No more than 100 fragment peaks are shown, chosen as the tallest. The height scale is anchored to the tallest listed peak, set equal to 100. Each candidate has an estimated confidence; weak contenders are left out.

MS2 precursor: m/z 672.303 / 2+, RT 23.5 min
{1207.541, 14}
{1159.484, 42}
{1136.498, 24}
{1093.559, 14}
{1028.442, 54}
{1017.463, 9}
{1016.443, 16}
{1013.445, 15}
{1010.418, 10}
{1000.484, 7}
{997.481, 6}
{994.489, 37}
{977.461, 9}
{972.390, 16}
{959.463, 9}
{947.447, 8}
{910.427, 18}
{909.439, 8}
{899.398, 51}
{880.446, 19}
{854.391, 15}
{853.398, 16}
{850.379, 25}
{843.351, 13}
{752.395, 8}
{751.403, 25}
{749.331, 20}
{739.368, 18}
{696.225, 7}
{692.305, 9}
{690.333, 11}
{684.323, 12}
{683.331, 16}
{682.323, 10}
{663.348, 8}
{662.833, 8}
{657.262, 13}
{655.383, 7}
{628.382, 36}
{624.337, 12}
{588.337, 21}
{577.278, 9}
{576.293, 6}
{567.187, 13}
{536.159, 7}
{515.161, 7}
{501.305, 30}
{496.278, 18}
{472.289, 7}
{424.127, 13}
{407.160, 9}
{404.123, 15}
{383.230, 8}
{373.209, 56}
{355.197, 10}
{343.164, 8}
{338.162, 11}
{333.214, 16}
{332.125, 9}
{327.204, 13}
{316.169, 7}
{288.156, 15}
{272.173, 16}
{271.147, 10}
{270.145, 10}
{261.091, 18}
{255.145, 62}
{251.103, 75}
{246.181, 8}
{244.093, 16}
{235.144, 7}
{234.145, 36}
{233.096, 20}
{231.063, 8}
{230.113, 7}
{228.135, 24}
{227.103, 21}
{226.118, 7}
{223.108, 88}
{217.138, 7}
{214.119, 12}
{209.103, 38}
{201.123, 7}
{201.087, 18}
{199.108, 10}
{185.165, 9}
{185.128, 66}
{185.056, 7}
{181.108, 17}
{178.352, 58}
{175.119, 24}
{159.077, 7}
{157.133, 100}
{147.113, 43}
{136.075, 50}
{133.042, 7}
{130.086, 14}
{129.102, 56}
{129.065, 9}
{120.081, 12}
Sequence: ALMEC[+57.0215]DQYVSK
Estimated confidence: 99%
Not ruled out: none
Modifications: carbamidomethylation on C5; Elemental formula: C56H90N14O20S2; Monoisotopic mass: 1342.5897 Da; Matched intensity: 32%; Backbone bonds with an ion: 9 of 10; Protein match: COX assembly mitochondrial protein (At5g16060, Q9LFR9); Species: Arabidopsis thaliana; Measured neutral mass: 1342.591 Da; Residues whose order the peaks leave open: A1-L2
Identified fragments:
- a2, 157.13
- b2, 185.13
- y1-H2O, 129.10
- y8, 1028.44
- y7, 899.40
- imm Y, 136.08
- y1, 147.11
- y9, 1159.48
- y2, 234.15
- y4, 496.28
- y6, 739.37
- y3, 333.21
- internal-C[+57.0215]DQ, 404.12
- y1-NH3, 130.09
- internal-C[+57.0215]DQY, 567.19
- y5, 624.34
- y8-H2O, 1010.42
- internal-DQY, 407.16
- b3, 316.17
- imm C(cam), 133.04

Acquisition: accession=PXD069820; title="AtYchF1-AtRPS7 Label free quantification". The material is from Arabidopsis thaliana. Sample conditions: material: whole seedlings; time: 11 days old. Cleavage enzyme: trypsin. Instrument: Orbitrap Fusion Lumos (fragmentation by HCD).